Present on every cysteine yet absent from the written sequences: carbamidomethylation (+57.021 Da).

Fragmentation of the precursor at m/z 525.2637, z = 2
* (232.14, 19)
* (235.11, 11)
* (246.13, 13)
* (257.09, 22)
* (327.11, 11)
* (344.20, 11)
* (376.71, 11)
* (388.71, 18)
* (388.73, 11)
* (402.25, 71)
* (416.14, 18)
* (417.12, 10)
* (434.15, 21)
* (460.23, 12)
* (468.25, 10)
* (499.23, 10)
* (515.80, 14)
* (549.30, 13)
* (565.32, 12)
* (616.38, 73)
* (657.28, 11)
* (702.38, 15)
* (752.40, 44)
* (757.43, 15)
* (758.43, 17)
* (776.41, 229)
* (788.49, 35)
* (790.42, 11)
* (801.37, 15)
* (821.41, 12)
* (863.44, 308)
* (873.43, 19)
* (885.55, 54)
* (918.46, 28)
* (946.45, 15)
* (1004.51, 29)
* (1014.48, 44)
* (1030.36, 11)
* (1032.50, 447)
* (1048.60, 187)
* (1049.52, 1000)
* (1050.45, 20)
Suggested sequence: WSCK(+86.04)GLGR
Confidence: 90%
Not ruled out: nothing close
Molecular formula: C45H72N14O13S
Mass error: +0.4 ppm
Intensity explained: 59%
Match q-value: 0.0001
From protein: Bifunctional epoxide hydrolase 2 (Ephx2, P34914)
Protein positions: 474-481
Organism: Mus musculus
Observed mass: 1048.513 Da
Fragment matches:
- y2, 232.14
- y6++, 388.71
- y4, 402.25
- b3-H2O, 416.14
- b3, 434.15
- y5, 616.38
- y6, 776.41
- y7, 863.44
- p, 1049.52

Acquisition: This sample is of Mus musculus origin. Recorded for this sample: material: kidney. Digestion protease: trypsin. Analysis was carried out on timsTOF Pro. Processing: isotope clusters collapsed and converted to charge 1; other peaks left as measured.